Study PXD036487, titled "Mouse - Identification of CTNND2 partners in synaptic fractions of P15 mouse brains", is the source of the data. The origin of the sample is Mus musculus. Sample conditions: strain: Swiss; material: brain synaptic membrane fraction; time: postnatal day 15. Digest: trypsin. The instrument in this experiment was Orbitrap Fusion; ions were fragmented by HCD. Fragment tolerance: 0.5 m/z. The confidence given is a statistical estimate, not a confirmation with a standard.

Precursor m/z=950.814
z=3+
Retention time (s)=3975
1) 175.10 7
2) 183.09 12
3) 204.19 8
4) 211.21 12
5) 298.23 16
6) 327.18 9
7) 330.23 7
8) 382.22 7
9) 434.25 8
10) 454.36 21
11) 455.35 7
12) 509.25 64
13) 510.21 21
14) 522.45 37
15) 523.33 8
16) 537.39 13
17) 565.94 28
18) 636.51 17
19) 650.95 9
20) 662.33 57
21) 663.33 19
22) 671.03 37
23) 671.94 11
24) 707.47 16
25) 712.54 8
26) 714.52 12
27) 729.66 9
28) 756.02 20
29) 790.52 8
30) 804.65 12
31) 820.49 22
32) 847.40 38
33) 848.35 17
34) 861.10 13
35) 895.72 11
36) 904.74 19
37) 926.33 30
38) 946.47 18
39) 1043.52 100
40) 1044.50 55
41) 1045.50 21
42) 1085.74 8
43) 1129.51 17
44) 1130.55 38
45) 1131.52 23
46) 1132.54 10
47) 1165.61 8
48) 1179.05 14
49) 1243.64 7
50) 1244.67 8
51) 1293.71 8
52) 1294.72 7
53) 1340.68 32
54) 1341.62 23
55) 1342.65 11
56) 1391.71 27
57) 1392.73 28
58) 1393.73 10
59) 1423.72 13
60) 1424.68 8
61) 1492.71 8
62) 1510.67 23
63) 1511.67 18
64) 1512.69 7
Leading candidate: GRIPIVAQNSEEESPLSPVGQPMGMAR (near certain)
Chemical formula: C120H200N36O40S2; Calculated mass: 2849.4164 Da; Explained intensity: 63%; Cleavages seen: 16 of 26; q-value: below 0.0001; From protein: Protein piccolo (Pclo, Q9QYX7); Position in protein: 4277-4303; Neutral mass: 2849.420 Da
Identified fragments: 175.10 y1, 434.25 y4, 662.33 y6, 790.52 y7, 847.40 y8, 946.47 y9, 1043.52 y10, 522.45 y10 2+, 1130.55 y11, 565.94 y11 2+, 1243.64 y12, 1340.68 y13, 671.03 y13 2+, 714.52 y14 2+, 327.18 b3, 537.39 b5, 636.51 b6, 707.47 b7, 1165.61 b11, 1423.72 b13, 712.54 b13 2+, 1510.67 b14, 756.02 b14 2+, 804.65 b15 2+, 861.10 b16 2+, 904.74 b17 2+, 1492.71 b14-H2O, 663.33 y6 13C, 848.35 y8 13C, 1044.50 y10 13C, 1131.52 y11 13C, 1341.62 y13 13C, 1424.68 b13 13C, 1511.67 b14 13C